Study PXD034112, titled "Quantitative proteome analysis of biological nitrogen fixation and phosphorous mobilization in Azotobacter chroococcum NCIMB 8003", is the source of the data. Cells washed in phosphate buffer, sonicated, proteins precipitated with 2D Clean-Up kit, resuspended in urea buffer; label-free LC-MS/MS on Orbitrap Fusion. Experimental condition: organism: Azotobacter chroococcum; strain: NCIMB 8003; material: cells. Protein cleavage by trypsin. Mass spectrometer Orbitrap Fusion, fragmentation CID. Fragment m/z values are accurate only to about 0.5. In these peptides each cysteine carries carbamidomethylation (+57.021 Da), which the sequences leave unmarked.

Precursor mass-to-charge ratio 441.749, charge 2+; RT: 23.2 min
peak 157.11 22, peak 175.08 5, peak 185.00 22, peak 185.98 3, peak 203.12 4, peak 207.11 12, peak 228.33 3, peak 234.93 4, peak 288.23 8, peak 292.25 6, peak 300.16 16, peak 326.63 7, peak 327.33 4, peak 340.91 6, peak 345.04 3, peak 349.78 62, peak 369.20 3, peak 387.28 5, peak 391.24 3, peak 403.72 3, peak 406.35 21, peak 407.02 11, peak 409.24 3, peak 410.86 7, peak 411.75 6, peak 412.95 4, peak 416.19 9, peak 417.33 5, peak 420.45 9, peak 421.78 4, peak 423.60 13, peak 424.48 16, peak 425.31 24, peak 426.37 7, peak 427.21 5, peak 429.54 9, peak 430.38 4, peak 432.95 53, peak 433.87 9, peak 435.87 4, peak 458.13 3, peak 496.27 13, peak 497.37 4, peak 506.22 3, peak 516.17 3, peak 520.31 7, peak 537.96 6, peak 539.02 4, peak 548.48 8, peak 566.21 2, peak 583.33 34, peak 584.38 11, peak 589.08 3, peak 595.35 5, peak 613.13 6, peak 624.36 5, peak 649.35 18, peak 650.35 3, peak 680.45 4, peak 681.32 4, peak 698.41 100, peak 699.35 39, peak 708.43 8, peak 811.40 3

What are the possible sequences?
* ALDSAHIR (99%)

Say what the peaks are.
a2+ or y1-H2O+ = 157.11; y1+ = 175.08; b2+ = 185.00; y2+ = 288.23; b3+ = 300.16; y6++ = 349.78; b4-H2O+ = 369.20; b4+ = 387.28; y7++ = 406.35; y3+ = 425.31; y3+ isotope = 426.37; p-H2O++ = 432.95; y4+ = 496.27; y4+ isotope = 497.37; y5+ = 583.33; y5+ isotope = 584.38; b6+ = 595.35; y6+ = 698.41; y6+ isotope = 699.35; b7+ = 708.43; y7+ = 811.40

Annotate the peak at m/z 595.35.
What appears at m/z 595.35 is b6+, namely the first 6 residues (ALDSAH), charge 1+.

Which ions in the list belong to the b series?
b2, b3, b4, b6 and b7.